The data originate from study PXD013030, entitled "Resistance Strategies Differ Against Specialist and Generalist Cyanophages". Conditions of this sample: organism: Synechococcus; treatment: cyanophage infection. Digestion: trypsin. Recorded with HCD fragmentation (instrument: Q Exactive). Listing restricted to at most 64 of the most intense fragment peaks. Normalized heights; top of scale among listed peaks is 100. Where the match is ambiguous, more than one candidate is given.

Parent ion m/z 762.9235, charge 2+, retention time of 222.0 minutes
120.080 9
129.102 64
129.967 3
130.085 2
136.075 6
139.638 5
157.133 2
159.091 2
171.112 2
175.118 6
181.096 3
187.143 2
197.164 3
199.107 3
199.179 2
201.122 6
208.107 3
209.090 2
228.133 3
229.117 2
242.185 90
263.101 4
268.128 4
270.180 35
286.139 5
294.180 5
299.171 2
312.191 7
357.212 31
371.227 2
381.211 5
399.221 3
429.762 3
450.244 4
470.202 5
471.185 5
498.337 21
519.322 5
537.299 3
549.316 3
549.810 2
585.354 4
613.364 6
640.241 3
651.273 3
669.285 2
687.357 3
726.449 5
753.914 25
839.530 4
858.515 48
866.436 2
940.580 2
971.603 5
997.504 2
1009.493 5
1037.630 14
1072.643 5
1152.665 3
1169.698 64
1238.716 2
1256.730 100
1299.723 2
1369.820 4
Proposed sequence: QPFDPTLIDPLLR
Confidence in the match: 99%
Runners-up: none close
PTMs: none | Elemental formula: C71H113N17O20 | Precursor error: -1.5 ppm | Measured neutral mass: 1523.832 Da | Stretches of unproven order: Q1-P2, P10-L12
Labelled peaks: 175.118 = y1+ +R | 498.337 = y4+ +PLL | 613.364 = y5+ +D | 726.449 = y6+ +I | 839.530 = y7+ +L | 940.580 = y8+ +T | 1037.630 = y9+ +P | 519.322 = y9++ | 1152.665 = y10+ +D | 1299.723 = y11+ +F | 208.107 = b2-H2O+ | 209.090 = b2-NH3+ | 470.202 = b4-H2O+ | 471.185 = b4-NH3+ | 669.285 = b6-NH3+ | 1009.493 = b9-H2O+ | 753.914 = precursor-H2O++ | 120.080 = Imm-F